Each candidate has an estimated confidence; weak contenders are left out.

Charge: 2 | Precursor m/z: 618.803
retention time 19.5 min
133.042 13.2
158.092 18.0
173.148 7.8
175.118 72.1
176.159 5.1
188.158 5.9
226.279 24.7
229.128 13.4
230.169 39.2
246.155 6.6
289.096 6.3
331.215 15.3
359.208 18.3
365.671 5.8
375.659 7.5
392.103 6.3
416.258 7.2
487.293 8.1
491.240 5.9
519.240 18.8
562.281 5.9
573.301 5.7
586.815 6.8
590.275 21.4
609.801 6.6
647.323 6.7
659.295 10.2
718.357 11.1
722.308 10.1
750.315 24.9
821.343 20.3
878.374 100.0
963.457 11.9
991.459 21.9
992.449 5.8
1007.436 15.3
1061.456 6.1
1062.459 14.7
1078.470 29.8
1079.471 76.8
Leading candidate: [TMT6plex]-EC[Carbamidomethyl]AC[Carbamidomethyl]AGLAR - 99%
Mods: a TMT 6/10/11-plex tag on the N-terminus, carbamidomethylation on C2 and carbamidomethylation on C4
Elemental formula: C46[13C]4H86N15[15N]O16S2
Source protein: HEAT repeat-containing protein 3 (HEATR3, Q7Z4Q2)
Organism: Homo sapiens
Neutral mass: 1235.591 Da
Ion assignments: 175.12 = y1; 246.16 = y2; 416.26 = y4; 487.29 = y5; 647.32 = y6; 718.36 = y7; 359.21 = b1; 519.24 = b2; 590.28 = b3; 750.32 = b4; 821.34 = b5; 878.37 = b6; 991.46 = b7; 158.09 = y1-17; 229.13 = y2-17; 331.22 = a1; 491.24 = a2; 562.28 = a3; 722.31 = a4; 963.46 = a7; 609.80 = parent-18^2; 289.10 = int(C[Carbamidomethyl]AG); 392.10 = int(C[Carbamidomethyl]AC[Carbamidomethyl]); 133.04 = Imm-C(cam); 230.17 = intact tag

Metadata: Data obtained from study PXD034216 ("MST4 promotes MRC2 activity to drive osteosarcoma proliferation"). The sample under study is from Homo sapiens. Recorded for this sample: strain: SaOS-2; material: osteosarcoma cells; tmt mix: MST4 overexpression and empty vector control, three replicates each. The peptides result from digestion with trypsin. Acquisition: HCD on Orbitrap Fusion.